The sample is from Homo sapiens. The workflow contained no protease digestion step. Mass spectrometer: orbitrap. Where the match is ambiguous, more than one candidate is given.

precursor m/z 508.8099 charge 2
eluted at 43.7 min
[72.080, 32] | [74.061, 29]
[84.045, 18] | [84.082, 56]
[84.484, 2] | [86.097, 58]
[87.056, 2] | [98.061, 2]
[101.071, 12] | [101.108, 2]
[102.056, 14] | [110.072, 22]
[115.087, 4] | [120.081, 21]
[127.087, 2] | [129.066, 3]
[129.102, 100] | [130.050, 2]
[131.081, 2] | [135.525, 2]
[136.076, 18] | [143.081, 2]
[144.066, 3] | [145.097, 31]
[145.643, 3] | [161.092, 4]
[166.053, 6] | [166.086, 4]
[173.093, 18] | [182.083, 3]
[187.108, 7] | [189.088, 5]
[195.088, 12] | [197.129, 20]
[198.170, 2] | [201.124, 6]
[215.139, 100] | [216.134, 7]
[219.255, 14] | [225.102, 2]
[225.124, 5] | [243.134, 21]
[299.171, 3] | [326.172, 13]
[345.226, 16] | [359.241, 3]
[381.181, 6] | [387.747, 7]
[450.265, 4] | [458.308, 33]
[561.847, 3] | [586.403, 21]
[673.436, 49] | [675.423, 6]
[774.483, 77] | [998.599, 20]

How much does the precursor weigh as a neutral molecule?
Neutral mass: 1015.605 Da; formula: (m/z − 1.00728) × 2.

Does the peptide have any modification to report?
The answer is no.

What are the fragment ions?
345.226 (y3) | 458.308 (y4) | 586.403 (y5) | 673.436 (y6) | 774.483 (y7) | 387.747 (y7^2+) | 243.134 (b2) | 450.265 (b8^2+) | 225.124 (b2-H2O) | 326.172 (b3-H2O) | 102.056 (a1) | 215.139 (a2) | 161.092 (internal TS-CO) | 189.088 (internal TS) | 216.134 (internal SK) | 72.080 (V immonium) | 74.061 (T immonium) | 84.045 (E-H2O immonium) | 84.082 (K-NH3 immonium) | 86.097 (L/I immonium) | 101.108 (K immonium)

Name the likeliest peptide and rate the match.
EITSKIARV (99%)

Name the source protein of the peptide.
Vesicle transport through interaction with t-SNAREs homolog 1A (VTI1A, Q96AJ9), residues 18 to 26.

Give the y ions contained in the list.
y3, y4, y5, y6 and y7.